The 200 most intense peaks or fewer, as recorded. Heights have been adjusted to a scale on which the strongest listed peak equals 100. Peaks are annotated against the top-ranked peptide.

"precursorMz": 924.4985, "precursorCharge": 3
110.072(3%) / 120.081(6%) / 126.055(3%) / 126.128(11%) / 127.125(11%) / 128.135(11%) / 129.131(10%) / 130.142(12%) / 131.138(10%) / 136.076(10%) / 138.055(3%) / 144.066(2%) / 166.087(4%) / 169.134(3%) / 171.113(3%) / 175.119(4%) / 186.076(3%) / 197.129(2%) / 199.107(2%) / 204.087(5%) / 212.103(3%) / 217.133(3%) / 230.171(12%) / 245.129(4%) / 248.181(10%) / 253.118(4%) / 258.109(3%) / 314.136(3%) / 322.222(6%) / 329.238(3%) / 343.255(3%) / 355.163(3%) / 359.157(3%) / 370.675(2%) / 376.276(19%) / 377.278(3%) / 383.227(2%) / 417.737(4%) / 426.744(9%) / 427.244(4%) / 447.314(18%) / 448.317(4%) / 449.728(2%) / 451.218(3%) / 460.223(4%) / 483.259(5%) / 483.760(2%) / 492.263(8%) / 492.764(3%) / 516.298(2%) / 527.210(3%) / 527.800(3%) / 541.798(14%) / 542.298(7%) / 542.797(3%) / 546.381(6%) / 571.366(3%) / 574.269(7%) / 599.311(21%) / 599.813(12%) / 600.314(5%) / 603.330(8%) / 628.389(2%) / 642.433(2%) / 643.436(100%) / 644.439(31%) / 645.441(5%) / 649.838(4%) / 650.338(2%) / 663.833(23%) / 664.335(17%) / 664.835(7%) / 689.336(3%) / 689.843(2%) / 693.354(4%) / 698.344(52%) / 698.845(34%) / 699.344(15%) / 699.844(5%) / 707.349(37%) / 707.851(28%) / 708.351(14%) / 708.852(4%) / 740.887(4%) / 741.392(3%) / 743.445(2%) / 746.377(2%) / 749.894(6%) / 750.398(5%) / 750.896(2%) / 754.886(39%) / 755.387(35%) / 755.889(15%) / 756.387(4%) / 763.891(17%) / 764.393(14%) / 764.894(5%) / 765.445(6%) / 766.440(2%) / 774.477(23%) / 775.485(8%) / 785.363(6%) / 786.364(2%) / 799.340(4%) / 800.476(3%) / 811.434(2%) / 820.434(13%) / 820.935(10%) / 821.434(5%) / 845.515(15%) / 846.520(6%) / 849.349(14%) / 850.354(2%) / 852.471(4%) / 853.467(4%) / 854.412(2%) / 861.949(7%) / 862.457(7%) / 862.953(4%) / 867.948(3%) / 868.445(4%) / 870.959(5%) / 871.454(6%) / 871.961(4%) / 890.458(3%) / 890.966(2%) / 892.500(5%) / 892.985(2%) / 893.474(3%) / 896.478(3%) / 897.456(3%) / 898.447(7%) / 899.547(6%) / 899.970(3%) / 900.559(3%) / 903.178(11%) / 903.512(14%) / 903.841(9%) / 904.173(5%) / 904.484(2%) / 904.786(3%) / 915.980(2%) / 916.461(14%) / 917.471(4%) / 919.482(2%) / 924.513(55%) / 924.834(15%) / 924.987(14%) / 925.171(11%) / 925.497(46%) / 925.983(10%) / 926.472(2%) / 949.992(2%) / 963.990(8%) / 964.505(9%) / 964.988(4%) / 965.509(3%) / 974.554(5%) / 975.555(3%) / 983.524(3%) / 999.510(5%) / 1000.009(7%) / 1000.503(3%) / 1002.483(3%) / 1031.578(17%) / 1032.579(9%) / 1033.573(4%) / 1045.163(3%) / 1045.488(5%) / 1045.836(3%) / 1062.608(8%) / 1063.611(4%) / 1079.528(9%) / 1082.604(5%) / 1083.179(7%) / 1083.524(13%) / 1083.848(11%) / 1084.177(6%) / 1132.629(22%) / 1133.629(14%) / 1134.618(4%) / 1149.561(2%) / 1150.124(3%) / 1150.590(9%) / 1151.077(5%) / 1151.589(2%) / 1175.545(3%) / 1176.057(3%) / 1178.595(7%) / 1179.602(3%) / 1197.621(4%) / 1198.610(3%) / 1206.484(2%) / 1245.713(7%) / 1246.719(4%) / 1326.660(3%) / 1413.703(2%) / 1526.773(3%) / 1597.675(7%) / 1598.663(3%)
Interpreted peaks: 376.276 y1; 447.314 y2; 546.381 y3; 643.436 y4; 322.222 y4++; 774.477 y5; 845.515 y6; 974.554 y7; 1031.578 y8; 516.298 y8++; 1132.629 y9; 1245.713 y10; 329.238 b1; 571.366 b3; 628.389 b4; 765.445 b5; 383.227 b5++; 852.471 b6; 426.744 b6++; 983.524 b7; 492.263 b7++; 541.798 b8++; 1197.621 b9; 599.311 b9++; 1326.660 b10; 663.833 b10++; 1413.703 b11; 707.349 b11++; 1526.773 b12; 763.891 b12++; 820.434 b13++; 870.959 b14++; 963.990 b16++; 999.510 b17++; 1198.610 b21++; 417.737 b6-H2O++; 483.259 b7-H2O++; 698.344 b11-H2O++; 754.886 b12-H2O++; 811.434 b13-H2O++; 861.949 b14-H2O++; 890.458 b15-H2O++; 169.134 internal PV-CO; 171.113 internal VA; 197.129 internal PV; 258.109 internal GEA; 359.157 internal TGEA; 110.072 Imm-H; 230.171 tag ion; 126.128 tag reporter; 127.125 tag reporter; 128.135 tag reporter; 129.131 tag reporter; 130.142 tag reporter; 131.138 tag reporter; 377.278 y1 isotope; 427.244 b6++ isotope; 448.317 y2 isotope; 483.760 b7-H2O++ isotope; 492.764 b7++ isotope; 542.298 b8++ isotope; 542.797 b8++ 2nd isotope; 599.813 b9++ isotope; 600.314 b9++ 2nd isotope; 644.439 y4 isotope; 645.441 y4 2nd isotope; 664.335 b10++ isotope; 664.835 b10++ 2nd isotope; 698.845 b11-H2O++ isotope; 699.344 b11-H2O++ 2nd isotope; 699.844 b11-H2O++ 3rd isotope; 707.851 b11++ isotope; 708.351 b11++ 2nd isotope; 708.852 b11++ 3rd isotope; 755.387 b12-H2O++ isotope; 755.889 b12-H2O++ 2nd isotope; 756.387 b12-H2O++ 3rd isotope; 764.393 b12++ isotope; 764.894 b12++ 2nd isotope; 775.485 y5 isotope; 820.935 b13++ isotope; 821.434 b13++ 2nd isotope; 846.520 y6 isotope; 853.467 b6 isotope; 862.457 b14-H2O++ isotope; 862.953 b14-H2O++ 2nd isotope; 871.454 b14++ isotope; 871.961 b14++ 2nd isotope; 890.966 b15-H2O++ isotope; 975.555 y7 isotope; 1000.009 b17++ isotope; 1000.503 b17++ 2nd isotope; 1032.579 y8 isotope; 1033.573 y8 2nd isotope; 1133.629 y9 isotope; 1246.719 y10 isotope
Peptide call: (tmt)-VIEGHSMVDESLITGEAMPVAK(tmt)
Estimated probability: 99%
Modifications: a TMT 6/10/11-plex tag on the N-terminus and a TMT 6/10/11-plex tag on K22
Molecular formula: C115[13C]8H205N27[15N]2O38S2
Mass error: +3.1 ppm
Bond coverage: 20 of 21
From protein: Copper-transporting ATPase 1 (Atp7a, P70705)
Location: 854-875
Taxon: Rattus norvegicus
Observed mass: 2770.474 Da
Stretches of unproven order: I2-E3

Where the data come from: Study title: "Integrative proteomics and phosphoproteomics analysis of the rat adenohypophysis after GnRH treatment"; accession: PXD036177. Organism of origin: Rattus norvegicus. Sample conditions: material: adenohypophysis; multiplexed conditions: negative control and GnRH (gonadorelin) treated. Cleaved with trypsin. Data were collected with HCD fragmentation on Q Exactive HF.